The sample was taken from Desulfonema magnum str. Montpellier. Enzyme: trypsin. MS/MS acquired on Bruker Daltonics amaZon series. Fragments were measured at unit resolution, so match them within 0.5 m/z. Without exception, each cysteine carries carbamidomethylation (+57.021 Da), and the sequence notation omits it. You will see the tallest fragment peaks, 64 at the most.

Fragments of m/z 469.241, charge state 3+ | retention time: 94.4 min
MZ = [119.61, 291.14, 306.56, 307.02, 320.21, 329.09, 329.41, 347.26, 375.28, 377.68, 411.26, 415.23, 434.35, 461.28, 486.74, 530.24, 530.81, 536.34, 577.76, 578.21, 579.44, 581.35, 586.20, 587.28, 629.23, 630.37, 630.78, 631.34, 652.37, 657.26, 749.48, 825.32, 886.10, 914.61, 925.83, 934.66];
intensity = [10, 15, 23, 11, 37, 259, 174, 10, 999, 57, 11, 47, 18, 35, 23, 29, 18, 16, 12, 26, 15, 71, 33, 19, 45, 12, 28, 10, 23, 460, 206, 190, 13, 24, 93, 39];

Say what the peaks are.
375.28 -> y7++; 657.26 -> b6; 329.09 -> b6++; 749.48 -> y7; 825.32 -> b8; 581.35 -> y5; 377.68 -> b7++; 320.21 -> b6-H2O++; 586.20 -> b5; 530.24 -> b10++; 630.78 -> b12++; 486.74 -> b9++; 652.37 -> y6; 347.26 -> y3

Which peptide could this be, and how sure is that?
DHADFAPAFSLSK
Confidence: 99%

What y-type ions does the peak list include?
y3, y5, y6 and y7.

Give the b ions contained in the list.
b5, b6, b7, b8, b9, b10 and b12.